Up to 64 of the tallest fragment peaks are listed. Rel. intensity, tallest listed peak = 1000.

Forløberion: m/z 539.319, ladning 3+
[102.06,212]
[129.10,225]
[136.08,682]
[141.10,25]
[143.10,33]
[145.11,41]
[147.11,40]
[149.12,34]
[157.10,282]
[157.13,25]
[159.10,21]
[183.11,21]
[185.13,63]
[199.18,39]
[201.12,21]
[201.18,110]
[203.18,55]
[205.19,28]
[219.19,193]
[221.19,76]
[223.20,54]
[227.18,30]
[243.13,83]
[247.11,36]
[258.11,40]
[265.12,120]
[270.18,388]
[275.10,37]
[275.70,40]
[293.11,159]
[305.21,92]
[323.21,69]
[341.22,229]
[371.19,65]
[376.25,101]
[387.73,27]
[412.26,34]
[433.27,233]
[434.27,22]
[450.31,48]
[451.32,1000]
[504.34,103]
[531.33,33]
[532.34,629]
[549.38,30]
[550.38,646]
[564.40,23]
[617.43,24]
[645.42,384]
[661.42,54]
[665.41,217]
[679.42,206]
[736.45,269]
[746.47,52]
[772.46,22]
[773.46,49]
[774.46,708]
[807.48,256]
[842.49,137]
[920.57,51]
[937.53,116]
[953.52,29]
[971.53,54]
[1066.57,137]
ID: [+304.2054]-AGVLEYEVK[+304.2054], probability 99%
Modifications: an iTRAQ 8-plex tag on the N-terminus and an iTRAQ 8-plex tag on K9; Explained intensity: 74%; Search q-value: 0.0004; From protein: ABC transporter domain-containing protein (PTTT1_LOCUS4384, A0A8J9TDT9); Location: 366-374; Precursor neutral mass: 1614.935 Da
Fragment matches:
immonium E: 102.06
int GV-CO: 129.10
immonium Y: 136.08
int GV: 157.10
int LE: 243.13
int EY-CO: 265.12
int GVL: 270.18
int EY-H2O: 275.10
y2(2+): 275.70
int EY: 293.11
tag ion: 305.21
b1: 376.25
b2: 433.27
y1: 451.32
a3: 504.34
b3: 532.34
y2: 550.38
b4: 645.42
y3-H2O: 661.42
y3: 679.42
a5: 746.47
b5: 774.46
y4: 842.49
b6: 937.53
y5-H2O: 953.52
y5: 971.53
b7: 1066.57

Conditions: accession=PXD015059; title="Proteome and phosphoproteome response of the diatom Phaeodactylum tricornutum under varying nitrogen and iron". organism=Phaeodactylum tricornutum. The enzyme used for digestion was trypsin. MS instrument: LTQ Orbitrap Velos.